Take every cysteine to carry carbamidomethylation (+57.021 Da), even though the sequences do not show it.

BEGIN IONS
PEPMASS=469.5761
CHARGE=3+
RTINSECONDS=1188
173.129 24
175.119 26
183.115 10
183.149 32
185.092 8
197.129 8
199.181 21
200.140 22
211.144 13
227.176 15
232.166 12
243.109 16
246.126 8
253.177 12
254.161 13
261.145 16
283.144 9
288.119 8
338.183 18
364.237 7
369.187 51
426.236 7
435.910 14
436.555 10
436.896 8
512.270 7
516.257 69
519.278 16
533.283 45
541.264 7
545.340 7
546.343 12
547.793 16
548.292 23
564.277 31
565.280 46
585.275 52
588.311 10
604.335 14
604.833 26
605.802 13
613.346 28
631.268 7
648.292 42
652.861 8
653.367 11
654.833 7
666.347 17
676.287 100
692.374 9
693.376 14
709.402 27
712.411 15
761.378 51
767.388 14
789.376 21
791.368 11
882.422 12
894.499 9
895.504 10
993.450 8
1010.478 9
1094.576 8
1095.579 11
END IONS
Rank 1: VPSLQDTFDKEK
Probability: 90%
Lower-ranked matches: none found
Modifications: none
Chemical formula: C62H99N15O22
Precursor error: -1.7 ppm
Matched intensity: 9%
Bond coverage: 7 of 11
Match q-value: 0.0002
Neutral mass: 1405.706 Da
Order not shown by the fragments: S3-L4, D9-K12
Ions assigned: 519.278 [y4] | 666.347 [y5] | 767.388 [y6] | 882.422 [y7] | 1010.478 [y8] | 605.802 [y10++] | 436.555 [y11+++] | 197.129 [b2] | 993.450 [y8-NH3]

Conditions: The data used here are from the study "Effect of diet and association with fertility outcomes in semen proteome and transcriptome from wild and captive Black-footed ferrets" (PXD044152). The sample was obtained from Mustela nigripes. The sample: material: semen (pooled by diet group); method: C18 nanoLC 60 min, Orbitrap Exploris 480, data-dependent acquisition. The proteins were cleaved with trypsin.